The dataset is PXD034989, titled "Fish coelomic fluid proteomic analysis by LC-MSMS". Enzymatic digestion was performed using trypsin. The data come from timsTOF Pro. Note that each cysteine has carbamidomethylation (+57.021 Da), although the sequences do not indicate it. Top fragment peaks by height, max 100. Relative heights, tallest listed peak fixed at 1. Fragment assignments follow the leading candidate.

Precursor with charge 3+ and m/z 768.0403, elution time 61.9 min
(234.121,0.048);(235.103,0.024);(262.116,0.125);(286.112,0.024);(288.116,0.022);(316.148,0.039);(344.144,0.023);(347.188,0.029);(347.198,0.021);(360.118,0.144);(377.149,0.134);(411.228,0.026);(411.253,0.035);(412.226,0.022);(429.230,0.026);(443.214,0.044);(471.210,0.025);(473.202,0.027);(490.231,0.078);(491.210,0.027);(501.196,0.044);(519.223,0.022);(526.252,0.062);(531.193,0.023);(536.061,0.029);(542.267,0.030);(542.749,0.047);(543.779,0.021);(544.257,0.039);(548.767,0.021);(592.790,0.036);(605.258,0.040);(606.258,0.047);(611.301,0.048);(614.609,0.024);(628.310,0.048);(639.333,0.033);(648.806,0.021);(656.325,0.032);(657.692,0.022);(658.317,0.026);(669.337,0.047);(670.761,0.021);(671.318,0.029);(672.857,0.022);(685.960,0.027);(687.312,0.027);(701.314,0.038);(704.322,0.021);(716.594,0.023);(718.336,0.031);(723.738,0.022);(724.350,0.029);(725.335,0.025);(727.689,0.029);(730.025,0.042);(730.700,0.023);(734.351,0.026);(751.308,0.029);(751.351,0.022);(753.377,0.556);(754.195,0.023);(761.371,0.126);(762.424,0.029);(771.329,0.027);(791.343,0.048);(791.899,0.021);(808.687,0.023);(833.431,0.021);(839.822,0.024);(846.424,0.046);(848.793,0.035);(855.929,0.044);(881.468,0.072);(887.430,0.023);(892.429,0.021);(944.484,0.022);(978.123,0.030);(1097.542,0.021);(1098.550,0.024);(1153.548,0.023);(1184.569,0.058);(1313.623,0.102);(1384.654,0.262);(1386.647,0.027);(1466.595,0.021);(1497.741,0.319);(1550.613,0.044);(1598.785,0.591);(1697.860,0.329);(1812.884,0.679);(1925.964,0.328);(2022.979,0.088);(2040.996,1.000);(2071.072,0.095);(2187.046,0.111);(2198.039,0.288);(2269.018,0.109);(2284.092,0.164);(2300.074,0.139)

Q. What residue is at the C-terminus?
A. Lysine [K].

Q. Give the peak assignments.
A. y3+ 347.188, y6+ 656.325, y7+ 753.377, y8+ 881.468, y10+ 1097.542, y11+ 1184.569, y11++ 592.790, y12+ 1313.623, y13+ 1384.654, y14+ 1497.741, y15+ 1598.785, y16+ 1697.860, y17+ 1812.884, y18+ 1925.964, y19+ 2040.996, y20+++ 730.025, b2+ 262.116, b3+ 377.149, b4+ 490.231, b5+ 605.258, b6+ 704.322, y12-NH3++ 648.806, y19-H2O+ 2022.979, b3-NH3+ 360.118, b4-NH3+ 473.202, a2+ 234.121, int(AES) 288.116, int(DVT) 316.148, int(DLD) 344.144, int(LDVT) 429.230, int(DLDV) 443.214, int(FDLD) 491.210, y10+ 13C 1098.550

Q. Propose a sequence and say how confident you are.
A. NFDLDVTIAESSEKPPPDAEK - confident